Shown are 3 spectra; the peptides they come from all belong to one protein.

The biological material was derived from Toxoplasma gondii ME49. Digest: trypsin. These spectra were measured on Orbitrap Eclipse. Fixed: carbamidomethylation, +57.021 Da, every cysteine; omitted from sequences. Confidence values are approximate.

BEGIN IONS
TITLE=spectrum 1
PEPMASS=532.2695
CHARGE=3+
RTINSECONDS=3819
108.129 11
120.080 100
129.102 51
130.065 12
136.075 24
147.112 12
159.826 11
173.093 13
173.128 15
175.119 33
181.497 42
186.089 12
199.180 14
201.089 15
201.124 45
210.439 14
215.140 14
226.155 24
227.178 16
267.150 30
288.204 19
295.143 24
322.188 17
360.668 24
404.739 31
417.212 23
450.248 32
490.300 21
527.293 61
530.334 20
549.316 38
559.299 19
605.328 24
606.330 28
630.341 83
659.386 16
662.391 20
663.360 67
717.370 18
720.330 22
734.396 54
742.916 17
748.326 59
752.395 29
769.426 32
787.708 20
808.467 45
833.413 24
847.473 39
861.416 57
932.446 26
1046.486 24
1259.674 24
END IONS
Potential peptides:
  AEDREFLANVQFR (very high)
Fragment assignments:
immonium F	120.080
a_2	173.093
y_1	175.119
b_2	201.089
y_2	322.188
y_3	450.248
y_4	549.316
y_5	663.360
y_6-NH3	717.370
a_6	720.330
y_6	734.396
b_6	748.326
a_7	833.413
y_7	847.473
b_7	861.416
b_8	932.446
b_9	1046.486

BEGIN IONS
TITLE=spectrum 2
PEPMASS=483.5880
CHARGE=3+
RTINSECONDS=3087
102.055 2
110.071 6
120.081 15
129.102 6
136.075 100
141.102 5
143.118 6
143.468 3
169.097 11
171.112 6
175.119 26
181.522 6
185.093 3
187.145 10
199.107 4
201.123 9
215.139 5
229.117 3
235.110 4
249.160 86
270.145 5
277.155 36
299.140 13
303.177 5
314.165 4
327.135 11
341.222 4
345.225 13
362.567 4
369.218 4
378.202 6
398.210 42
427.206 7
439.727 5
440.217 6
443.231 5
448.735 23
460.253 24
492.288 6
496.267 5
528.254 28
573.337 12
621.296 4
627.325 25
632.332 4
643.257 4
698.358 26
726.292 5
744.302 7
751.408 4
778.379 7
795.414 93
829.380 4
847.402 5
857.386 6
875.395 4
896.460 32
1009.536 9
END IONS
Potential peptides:
  LYYLTPAVTHDR (very high)
Fragment assignments:
immonium H	110.071
immonium Y	136.075
PA-CO internal	141.102
AV-CO internal	143.118
PA internal	169.097
AV internal	171.112
y_1	175.119
LT-CO internal	187.145
TP internal	199.107
VT internal	201.123
LT internal	215.139
a_2	249.160
TPA internal	270.145
b_2	277.155
YY-CO internal	299.140
y_5^2+	314.165
YY internal	327.135
YLT internal	378.202
y_7^2+	398.210
y_3	427.206
y_8-H2O^2+	439.727
b_3	440.217
y_8^2+	448.735
y_9-H2O^2+	496.267
y_4	528.254
PAVTHD internal	621.296
y_5	627.325
y_6	698.358
b_6	751.408
y_7-NH3	778.379
y_7	795.414
y_8	896.460
y_9	1009.536

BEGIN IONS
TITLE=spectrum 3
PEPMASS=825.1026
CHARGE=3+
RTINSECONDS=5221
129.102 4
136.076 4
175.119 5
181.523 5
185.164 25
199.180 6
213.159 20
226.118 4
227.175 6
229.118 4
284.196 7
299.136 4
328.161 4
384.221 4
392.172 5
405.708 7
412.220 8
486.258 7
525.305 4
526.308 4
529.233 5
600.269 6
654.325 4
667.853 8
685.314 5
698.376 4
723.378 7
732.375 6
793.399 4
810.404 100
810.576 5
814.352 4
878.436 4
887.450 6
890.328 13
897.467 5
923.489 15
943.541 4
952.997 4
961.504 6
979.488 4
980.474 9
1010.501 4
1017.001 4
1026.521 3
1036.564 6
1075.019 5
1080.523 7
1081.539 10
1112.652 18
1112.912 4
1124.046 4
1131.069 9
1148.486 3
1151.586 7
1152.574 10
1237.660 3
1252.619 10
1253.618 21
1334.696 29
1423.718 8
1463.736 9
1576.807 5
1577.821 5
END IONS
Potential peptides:
  VIIDEGAQAIEPSNLIPLAHGCR (very high)
Fragment assignments:
y_1	175.119
a_2	185.164
II-CO internal	199.180
b_2	213.159
II internal	227.175
ID internal	229.118
PSN internal	299.136
GAQA internal	328.161
y_3	392.172
y_7^2+	405.708
PSNL internal	412.220
PSNLI internal	525.305
y_4	529.233
y_5	600.269
y_12^2+	667.853
b_7	698.376
y_13-H2O^2+	723.378
y_13^2+	732.375
y_7	810.404
b_9	897.467
y_8	923.489
y_19^2+	1017.001
y_9	1036.564
y_21^2+	1131.069
y_11	1237.660
y_12	1334.696
y_13	1463.736
y_14	1576.807
y_14 isotope	1577.821

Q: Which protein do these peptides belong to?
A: AAA family protein (TGME49_211690, S8GHS9).